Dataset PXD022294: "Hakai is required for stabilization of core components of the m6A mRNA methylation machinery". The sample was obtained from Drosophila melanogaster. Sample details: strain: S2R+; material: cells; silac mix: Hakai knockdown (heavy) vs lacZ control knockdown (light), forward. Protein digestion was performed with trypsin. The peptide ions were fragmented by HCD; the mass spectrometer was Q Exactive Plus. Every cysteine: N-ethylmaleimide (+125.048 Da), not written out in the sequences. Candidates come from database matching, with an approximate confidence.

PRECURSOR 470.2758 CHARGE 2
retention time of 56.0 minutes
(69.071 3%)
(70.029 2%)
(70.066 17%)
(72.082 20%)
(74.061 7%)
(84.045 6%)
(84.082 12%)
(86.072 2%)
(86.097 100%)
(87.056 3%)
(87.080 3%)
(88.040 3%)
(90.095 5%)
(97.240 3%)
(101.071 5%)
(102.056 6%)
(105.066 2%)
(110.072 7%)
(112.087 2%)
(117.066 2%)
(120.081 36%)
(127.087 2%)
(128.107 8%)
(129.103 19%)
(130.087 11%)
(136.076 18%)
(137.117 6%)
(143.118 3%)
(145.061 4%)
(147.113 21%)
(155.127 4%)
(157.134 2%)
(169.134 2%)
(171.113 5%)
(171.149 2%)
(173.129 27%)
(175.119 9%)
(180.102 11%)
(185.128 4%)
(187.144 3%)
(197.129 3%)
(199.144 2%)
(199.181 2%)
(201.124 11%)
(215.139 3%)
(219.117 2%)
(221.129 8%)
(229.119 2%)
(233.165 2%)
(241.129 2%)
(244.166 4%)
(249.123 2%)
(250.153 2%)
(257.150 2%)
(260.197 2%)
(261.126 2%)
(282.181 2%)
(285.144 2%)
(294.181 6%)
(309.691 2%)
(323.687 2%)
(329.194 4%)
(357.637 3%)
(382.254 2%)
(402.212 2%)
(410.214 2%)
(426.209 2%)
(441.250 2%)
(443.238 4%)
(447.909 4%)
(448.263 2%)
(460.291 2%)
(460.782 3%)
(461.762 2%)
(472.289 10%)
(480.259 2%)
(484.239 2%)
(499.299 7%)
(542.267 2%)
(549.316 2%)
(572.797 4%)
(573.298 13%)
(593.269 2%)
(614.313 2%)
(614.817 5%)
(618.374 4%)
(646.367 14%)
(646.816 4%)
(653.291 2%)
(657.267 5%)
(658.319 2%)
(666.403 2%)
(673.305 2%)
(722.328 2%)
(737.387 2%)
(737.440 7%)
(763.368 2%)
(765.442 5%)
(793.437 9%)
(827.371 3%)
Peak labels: y1+ = 147.113 | y2+ = 294.181 | y3+ = 441.250 | b4+ = 499.299 | b4++ = 250.153 | b5+ = 646.367 | b5++ = 323.687 | b6+ = 793.437 | y1-H2O+ = 129.103 | y1-NH3+ = 130.087 | b2-NH3+ = 241.129 | a1+ = 74.061 | a5+ = 618.374 | a6+ = 765.442 | precursor-NH3++ = 461.762 | Q-NH3 immonium = 84.045 | K-NH3 immonium = 84.082 | L/I immonium = 86.097 | Q immonium = 101.071 | R-NH3 immonium = 112.087 | F immonium = 120.081
Candidate: TRLQFFK (0.30)
Observed mass: 938.537 Da